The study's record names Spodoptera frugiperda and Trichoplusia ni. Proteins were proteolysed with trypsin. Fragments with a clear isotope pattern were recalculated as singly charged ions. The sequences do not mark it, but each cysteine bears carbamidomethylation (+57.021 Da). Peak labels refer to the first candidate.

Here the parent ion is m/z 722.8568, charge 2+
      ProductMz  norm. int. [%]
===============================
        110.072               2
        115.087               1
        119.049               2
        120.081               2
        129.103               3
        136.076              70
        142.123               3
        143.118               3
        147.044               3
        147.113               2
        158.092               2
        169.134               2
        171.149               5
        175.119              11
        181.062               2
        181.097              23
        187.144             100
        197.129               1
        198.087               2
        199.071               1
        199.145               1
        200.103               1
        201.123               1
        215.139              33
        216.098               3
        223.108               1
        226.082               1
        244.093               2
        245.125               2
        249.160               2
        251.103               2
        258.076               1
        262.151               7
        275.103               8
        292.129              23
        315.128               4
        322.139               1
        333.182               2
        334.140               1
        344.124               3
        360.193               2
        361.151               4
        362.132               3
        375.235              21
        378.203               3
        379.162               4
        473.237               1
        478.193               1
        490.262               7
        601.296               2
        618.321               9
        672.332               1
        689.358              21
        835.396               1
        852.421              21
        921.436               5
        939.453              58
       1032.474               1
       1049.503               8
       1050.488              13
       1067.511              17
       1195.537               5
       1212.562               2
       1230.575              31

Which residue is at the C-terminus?
The residue is arginine (R).

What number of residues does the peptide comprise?
The peptide has 12 residues.

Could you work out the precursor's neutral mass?
Computed: 1443.699 Da. Method: (m/z − 1.00728) × 2.

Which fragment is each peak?
175.12: y1+ +R | 262.15: y2+ +S | 375.24: y3+ +L | 490.26: y4+ +D | 618.32: y5+ +Q | 689.36: y6+ +A | 852.42: y7+ +Y | 939.45: y8+ +S | 1067.51: y9+ +Q | 1230.58: y10+ +Y | 672.33: y11++ +I | 215.14: b2+ +TI | 378.20: b3+ +Y | 158.09: y1-NH3+ | 245.13: y2-NH3+ | 473.24: y4-NH3+ | 601.30: y5-NH3+ | 835.40: y7-NH3+ | 921.44: y8-H2O+ | 1049.50: y9-H2O+ | 1050.49: y9-NH3+ | 1212.56: y10-H2O+ | 197.13: b2-H2O+ | 360.19: b3-H2O+ | 187.14: a2+ | 198.09: internal QS-H2O | 200.10: internal AQ | 201.12: internal LS | 216.10: internal QS | 223.11: internal SY-CO | 244.09: internal QD | 251.10: internal SY | 292.13: internal YQ | 315.13: internal AQD | 322.14: internal SYA | 361.15: internal YQS-H2O | 379.16: internal YQS | 478.19: internal YAQD | 136.08: immonium Y

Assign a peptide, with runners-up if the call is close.
TIYQSYAQDLSR (near certain)

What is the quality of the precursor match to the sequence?
Calculated m/z 722.8570 implies an error of -0.2 ppm.

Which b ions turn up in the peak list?
b2 and b3.

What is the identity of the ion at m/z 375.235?
The peak at m/z 375.235 is assigned to y3+, which represents the last 3 residues (LSR), charge 1+.